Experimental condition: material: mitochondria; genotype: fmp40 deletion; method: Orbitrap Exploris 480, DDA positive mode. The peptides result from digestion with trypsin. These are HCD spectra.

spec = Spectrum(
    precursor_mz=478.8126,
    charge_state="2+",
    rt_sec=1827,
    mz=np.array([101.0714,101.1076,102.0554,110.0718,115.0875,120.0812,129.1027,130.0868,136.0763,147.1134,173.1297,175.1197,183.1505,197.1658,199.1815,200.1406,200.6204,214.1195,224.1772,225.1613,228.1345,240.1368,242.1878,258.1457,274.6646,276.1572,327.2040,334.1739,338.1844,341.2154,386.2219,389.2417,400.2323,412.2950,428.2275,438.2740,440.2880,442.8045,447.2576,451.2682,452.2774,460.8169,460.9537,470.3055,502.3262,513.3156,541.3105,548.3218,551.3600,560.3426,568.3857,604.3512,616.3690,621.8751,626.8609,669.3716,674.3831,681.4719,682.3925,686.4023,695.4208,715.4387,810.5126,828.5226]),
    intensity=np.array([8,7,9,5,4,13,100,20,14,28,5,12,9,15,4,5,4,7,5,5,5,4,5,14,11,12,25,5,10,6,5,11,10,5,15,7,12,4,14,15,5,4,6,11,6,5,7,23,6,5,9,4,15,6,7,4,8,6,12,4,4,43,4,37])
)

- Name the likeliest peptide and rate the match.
  KLVNLLEK
Probability correct: 0.99
Runners-up: -

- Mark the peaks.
  y1	147.1134
y2	276.1572
y3	389.2417
y4	502.3262
y5	616.3690
y6	715.4387
y7	828.5226
b2	242.1878
b5	568.3857
b6	681.4719
b7	810.5126
y1-H2O	129.1027
y1-NH3	130.0868
y2-H2O	258.1457
b2-H2O	224.1772
b2-NH3	225.1613
b4-NH3	438.2740
b5-NH3	551.3600
a1	101.1076
internal LVN	327.2040
internal LVNL	440.2880
imm(E)	102.0554
Looks chimeric with: DRGVLQEIRPAKPLYR (4+, m/z 478.53): y1 175.1197, y2 338.1844, b4 428.2275, y3 451.2682, b5 541.3105, y4 548.3218, b6 669.3716